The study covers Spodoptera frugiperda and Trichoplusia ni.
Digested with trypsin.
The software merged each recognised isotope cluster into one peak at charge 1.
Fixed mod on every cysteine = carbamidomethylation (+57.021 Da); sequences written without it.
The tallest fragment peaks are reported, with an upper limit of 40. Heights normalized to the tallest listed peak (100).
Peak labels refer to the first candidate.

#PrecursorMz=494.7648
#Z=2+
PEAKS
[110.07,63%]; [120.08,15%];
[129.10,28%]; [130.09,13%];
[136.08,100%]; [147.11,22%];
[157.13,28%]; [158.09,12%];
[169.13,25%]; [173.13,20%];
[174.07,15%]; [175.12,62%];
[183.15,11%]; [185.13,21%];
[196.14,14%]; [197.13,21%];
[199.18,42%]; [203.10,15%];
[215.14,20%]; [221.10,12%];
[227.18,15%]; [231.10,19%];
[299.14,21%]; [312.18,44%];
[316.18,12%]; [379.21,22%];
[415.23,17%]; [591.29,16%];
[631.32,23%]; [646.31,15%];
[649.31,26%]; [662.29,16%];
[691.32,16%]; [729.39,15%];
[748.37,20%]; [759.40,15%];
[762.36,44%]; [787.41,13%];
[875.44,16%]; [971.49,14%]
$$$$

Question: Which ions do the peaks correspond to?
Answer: y1 +R at 175.12, y5 at 631.32, y6 +M at 762.36, y7 +L at 875.44, b2 +LL at 227.18, y1-NH3 at 158.09, a2 at 199.18

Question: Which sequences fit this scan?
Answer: LLMAQQER
Confidence: confident, 98%

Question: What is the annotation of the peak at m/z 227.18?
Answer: The m/z 227.18 peak is b2, meaning the first 2 residues (LL), charge 1+.